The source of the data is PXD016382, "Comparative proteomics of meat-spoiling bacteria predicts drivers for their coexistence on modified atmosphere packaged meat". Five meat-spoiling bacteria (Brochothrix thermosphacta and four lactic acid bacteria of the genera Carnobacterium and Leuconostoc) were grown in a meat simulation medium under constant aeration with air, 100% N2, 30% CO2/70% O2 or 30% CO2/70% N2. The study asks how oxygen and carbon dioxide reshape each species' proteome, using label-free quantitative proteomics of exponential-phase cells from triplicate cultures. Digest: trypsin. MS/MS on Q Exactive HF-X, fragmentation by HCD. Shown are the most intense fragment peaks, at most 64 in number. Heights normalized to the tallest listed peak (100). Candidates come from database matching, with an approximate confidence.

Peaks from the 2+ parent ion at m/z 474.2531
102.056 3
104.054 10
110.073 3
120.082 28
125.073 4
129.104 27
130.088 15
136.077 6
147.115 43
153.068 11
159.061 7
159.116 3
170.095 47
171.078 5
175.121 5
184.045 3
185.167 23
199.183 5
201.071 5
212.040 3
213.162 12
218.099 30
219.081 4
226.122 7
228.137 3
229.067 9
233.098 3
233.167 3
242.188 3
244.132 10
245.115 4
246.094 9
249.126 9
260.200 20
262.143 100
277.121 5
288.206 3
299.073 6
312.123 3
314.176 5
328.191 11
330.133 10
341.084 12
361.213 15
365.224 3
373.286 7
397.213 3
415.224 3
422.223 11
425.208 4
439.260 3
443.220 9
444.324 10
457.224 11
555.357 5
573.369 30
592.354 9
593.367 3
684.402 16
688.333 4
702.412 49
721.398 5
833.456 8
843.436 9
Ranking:
#1 NMEEALLK (near certain, 99%)
Modified residues: none | Chemical formula: C40H70N10O14S | Precursor error: +12.9 ppm | Intensity explained: 43% | Bonds covered: 7 of 7 | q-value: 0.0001 | Observed mass: 946.492 Da | Order not shown by the fragments: none
Peak annotations: 147.115 [y1], 260.200 [y2], 373.286 [y3], 444.324 [y4], 573.369 [y5], 702.412 [y6], 833.456 [y7], 246.094 [b2], 129.104 [y1-H2O], 130.088 [y1-NH3], 242.188 [y2-H2O], 555.357 [y5-H2O], 684.402 [y6-H2O], 229.067 [b2-NH3], 218.099 [a2], 312.123 [int EEA-H2O], 314.176 [int EAL], 330.133 [int EEA], 443.220 [int EEAL], 102.056 [immonium E], 104.054 [immonium M]